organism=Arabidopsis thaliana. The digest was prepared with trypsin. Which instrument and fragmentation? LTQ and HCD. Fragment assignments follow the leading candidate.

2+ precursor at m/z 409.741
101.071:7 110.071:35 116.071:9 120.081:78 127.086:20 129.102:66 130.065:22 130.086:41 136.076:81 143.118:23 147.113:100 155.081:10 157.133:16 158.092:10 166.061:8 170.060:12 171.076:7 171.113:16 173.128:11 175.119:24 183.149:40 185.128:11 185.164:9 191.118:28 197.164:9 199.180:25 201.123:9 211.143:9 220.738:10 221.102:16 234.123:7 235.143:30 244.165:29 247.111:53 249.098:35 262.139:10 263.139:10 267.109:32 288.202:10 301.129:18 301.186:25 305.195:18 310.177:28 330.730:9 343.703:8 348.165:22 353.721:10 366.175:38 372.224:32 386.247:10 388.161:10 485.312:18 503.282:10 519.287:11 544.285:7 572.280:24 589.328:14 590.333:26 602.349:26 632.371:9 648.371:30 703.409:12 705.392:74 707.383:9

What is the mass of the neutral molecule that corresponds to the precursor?
817.467 Da, the result of (m/z minus 1.00728) times 2.

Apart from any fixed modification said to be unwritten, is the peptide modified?
No, nothing to report.

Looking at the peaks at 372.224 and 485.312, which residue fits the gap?
Between the peaks lies a gap of 113.088, matching leucine or isoleucine (L/I), for which the residue mass is 113.084.

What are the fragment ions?
129.102 [y1-H2O]; 130.086 [y1-NH3]; 136.076 [imm(Y)]; 143.118 [a2]; 147.113 [y1]; 171.113 [b2]; 244.165 [y2]; 301.186 [y3]; 372.224 [y4]; 485.312 [y5]; 648.371 [y6]; 705.392 [y7]

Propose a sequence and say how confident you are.
LGYLAGPK (0.99)

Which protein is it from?
Bifunctional aspartate aminotransferase and glutamate/aspartate-prephenate aminotransferase (PAT, Q9SIE1), residues 315 to 322; it is shared, with other genes numbering 1.